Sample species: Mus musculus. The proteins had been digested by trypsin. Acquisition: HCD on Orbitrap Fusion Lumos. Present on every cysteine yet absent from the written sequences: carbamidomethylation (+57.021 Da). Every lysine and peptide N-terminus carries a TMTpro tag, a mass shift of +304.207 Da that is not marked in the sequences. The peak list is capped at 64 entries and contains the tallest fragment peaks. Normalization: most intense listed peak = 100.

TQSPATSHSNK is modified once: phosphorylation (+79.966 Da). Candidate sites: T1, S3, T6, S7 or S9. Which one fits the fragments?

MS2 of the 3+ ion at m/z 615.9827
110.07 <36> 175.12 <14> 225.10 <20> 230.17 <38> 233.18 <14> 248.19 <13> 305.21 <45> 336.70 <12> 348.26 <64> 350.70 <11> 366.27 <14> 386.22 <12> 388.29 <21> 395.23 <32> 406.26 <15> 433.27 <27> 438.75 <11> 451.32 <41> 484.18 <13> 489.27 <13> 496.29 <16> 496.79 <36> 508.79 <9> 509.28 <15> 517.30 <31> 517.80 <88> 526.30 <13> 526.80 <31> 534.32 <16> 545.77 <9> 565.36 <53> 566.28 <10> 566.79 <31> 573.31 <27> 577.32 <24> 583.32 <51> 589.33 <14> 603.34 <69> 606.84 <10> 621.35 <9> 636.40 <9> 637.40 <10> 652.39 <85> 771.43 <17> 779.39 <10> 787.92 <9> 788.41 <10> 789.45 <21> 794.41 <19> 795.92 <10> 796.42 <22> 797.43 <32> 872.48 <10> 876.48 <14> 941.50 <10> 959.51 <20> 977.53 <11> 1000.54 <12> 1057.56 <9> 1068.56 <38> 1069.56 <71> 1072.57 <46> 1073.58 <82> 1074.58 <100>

The modification sits at S3, so the peptide is TQS(ph)PATSHSNK. The modification must be on S3, not on T1, to fit b(1)+ at 406.26 and b(2)+ at 534.32. The fragment evidence, y(6)++ at 489.27, y(8)++ at 573.31 and y(6)+ at 977.53, agrees with S3 but not with T6. The evidence from y(6)++ at 489.27, y(8)++ at 573.31 and y(5)+ at 876.48 fits S3 and not S7.

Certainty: 99%
Annotation:
451.32  y(1)+
565.36  y(2)+
652.39  y(3)+
789.45  y(4)+
395.23  y(4)++
876.48  y(5)+
438.75  y(5)++
977.53  y(6)+
489.27  y(6)++
573.31  y(8)++
406.26  b(1)+
534.32  b(2)+
386.22  y(4)-H2O++
517.30  b(2)-NH3+
603.34  b(3)-H3PO4+
771.43  b(5)-H3PO4+
872.48  b(6)-H3PO4+
959.51  b(7)-H3PO4+
583.32  p-H3PO4+++
110.07  immonium H
305.21  cleaved tag